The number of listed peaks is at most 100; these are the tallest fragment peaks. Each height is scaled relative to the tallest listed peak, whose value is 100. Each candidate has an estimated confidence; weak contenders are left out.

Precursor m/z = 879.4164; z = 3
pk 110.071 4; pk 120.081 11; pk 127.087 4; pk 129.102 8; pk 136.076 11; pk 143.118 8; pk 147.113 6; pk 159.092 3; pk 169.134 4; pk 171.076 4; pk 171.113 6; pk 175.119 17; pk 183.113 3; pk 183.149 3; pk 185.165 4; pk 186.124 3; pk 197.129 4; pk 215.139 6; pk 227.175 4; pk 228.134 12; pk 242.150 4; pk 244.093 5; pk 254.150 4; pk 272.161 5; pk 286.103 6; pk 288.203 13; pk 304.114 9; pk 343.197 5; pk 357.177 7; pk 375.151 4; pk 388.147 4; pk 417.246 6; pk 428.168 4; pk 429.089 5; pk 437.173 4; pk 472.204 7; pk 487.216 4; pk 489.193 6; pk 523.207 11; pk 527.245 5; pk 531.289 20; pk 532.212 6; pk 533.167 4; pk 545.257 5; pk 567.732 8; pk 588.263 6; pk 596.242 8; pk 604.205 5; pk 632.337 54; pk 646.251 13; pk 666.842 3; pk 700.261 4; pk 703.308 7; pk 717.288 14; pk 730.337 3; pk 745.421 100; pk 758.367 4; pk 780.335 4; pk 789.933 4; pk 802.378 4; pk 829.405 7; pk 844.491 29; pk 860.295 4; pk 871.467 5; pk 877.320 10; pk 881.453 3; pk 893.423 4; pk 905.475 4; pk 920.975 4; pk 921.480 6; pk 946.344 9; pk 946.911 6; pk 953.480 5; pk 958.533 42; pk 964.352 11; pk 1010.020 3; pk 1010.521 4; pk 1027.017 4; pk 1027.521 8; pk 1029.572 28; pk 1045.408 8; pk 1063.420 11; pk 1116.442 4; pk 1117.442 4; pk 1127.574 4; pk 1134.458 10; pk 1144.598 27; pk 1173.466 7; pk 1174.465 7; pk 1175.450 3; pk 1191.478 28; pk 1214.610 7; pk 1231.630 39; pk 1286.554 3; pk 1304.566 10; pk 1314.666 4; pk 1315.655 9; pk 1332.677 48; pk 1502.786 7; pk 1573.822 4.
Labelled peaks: a1 (129.10) | internal VA-CO (143.12) | internal VA (171.11) | y1 (175.12) | internal IT-H2O (197.13) | internal IT (215.14) | internal VAG (228.13) | internal AGI (242.15) | internal NE (244.09) | internal GIT-H2O (254.15) | internal GIT (272.16) | internal TSD-H2O (286.10) | y2 (288.20) | internal TSD (304.11) | internal AGIT (343.20) | internal NEL (357.18) | internal TSDA (375.15) | internal SDAN (388.15) | y3 (417.25) | y4 (531.29) | y5 (632.34) | b5 (646.25) | y12++ (666.84) | b6-NH3 (700.26) | b6 (717.29) | y6 (745.42) | y7 (844.49) | b7-NH3 (860.30) | y17-H2O++ (871.47) | b7 (877.32) | b8-H2O (946.34) | y8 (958.53) | b8 (964.35) | y9 (1029.57) | b9-H2O (1045.41) | b9 (1063.42) | b10-H2O (1116.44) | b10-H2O 13C (1117.44) | y10-NH3 (1127.57) | b10 (1134.46) | y10 (1144.60) | b11-H2O (1173.47) | b11-H2O 13C (1174.47) | b11 (1191.48) | y11-NH3 (1214.61) | y11 (1231.63) | b12-H2O (1286.55) | b12 (1304.57) | y12-H2O (1314.67) | y12-NH3 (1315.66) | y12 (1332.68) | y14 (1502.79) | y15 (1573.82)
Top candidate: [Carbamyl]-LNEDMAC[Carbamidomethyl]SVAGITSDANVLTNELR
Conf.: high, 99%
PTMs: carbamylation on the N-terminus and carbamidomethylation on C7
Mass error: +2.1 ppm
Intensity explained: 75%
Bond coverage: 19 of 23
Observed mass: 2635.227 Da
Order not fixed by the main ion series: L1-M5

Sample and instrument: The sample originates from Homo sapiens. Sample conditions: clinical group: histologically normal; time: adult; material: adrenal gland; extract: SDS-PAGE gel protein fractionation; method: gel fractionation, LTQ Orbitrap Velos; fraction: 16. Protein digestion was performed with trypsin. Peptides were fragmented with HCD.